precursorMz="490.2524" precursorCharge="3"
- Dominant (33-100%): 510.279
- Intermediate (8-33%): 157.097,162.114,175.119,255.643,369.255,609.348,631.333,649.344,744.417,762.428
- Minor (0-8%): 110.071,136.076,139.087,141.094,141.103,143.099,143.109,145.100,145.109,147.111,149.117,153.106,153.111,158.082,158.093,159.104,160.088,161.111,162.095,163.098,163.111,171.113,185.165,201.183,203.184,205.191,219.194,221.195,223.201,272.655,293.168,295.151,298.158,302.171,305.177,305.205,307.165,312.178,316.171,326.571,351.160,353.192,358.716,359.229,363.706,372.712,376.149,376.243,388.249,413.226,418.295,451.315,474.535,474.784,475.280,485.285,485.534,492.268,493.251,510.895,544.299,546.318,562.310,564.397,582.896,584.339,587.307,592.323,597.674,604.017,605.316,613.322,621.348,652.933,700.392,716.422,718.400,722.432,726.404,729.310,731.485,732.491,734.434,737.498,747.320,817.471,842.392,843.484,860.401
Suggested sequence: (+304.21)-TS(+79.97)SSLVPTHR, toss-up, 55%; else (+304.21)-T(+79.97)SSSLVPTHR, long shot, 25%; else (+304.21)-TSS(+79.97)SLVPTHR, long shot, 15%
What each peak is, assuming the first:
- 110.071: immonium H
- 158.093: y1-NH3
- 175.119: y1
- 255.643: y4++
- 295.151: y2-NH3
- 305.177: y5++
- 312.178: y2
- 413.226: y3
- 475.280: b2-H3PO4
- 492.268: y4-H2O
- 493.251: y4-NH3
- 510.279: y4
- 562.310: b3-H3PO4
- 592.323: y5-NH3
- 609.348: y5
- 649.344: b4-H3PO4
- 722.432: y6
- 729.310: b4-H2O
- 747.320: b4
- 762.428: b5-H3PO4
- 842.392: b5-H2O
- 860.401: b5

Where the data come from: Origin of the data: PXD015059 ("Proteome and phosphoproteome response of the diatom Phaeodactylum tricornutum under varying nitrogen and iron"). Source organism: Phaeodactylum tricornutum. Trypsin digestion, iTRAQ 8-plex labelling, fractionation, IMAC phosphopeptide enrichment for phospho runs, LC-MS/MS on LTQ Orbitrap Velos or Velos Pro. Experimental condition: material: cells; fraction: fraction 1. The experiment used LTQ Orbitrap Velos as its mass spectrometer.